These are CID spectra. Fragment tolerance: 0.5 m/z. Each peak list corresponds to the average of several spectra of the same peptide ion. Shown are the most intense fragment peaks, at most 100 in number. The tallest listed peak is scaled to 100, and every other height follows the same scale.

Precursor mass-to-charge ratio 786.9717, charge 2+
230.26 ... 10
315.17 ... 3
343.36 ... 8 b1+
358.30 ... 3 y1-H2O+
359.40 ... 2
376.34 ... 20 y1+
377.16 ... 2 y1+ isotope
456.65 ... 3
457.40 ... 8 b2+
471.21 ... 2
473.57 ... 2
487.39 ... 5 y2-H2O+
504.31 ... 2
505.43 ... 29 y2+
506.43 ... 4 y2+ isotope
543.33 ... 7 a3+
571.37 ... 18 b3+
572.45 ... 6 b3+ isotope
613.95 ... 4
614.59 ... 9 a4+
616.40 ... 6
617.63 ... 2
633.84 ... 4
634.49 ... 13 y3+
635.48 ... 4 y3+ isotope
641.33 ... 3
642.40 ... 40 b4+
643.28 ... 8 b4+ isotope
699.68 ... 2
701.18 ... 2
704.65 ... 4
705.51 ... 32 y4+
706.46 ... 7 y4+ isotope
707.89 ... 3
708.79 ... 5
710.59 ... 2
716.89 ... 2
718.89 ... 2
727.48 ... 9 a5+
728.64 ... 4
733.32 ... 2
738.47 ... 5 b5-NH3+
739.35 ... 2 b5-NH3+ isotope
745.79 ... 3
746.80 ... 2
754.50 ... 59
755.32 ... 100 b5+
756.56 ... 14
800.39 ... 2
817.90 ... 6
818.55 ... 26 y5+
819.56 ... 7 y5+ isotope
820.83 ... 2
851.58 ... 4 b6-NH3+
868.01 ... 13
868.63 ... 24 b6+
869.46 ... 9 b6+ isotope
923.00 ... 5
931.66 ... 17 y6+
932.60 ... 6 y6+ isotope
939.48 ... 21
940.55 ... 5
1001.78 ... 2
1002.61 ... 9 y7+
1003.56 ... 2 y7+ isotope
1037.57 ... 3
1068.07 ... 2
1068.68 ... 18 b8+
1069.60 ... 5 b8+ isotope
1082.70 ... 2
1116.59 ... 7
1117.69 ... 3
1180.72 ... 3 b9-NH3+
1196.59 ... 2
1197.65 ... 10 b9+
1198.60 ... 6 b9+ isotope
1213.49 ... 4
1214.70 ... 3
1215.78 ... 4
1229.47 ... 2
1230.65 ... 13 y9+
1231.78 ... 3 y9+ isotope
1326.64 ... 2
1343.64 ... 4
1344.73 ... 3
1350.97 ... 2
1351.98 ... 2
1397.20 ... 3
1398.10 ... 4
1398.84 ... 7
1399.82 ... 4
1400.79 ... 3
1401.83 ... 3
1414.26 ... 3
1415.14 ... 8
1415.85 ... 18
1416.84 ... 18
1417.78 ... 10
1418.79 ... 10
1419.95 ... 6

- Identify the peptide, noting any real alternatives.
  (tmt)-LNNAILAEEK(tmt)
Confidence in the match: firm

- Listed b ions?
  b1, b2, b3, b4, b5, b6, b8 and b9.

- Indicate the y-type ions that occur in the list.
  y1, y2, y3, y4, y5, y6, y7 and y9.

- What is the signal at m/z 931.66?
  Ion: y6+. m/z: 931.66. Corresponds to the last 6 residues (ILAEEK), charge 1+.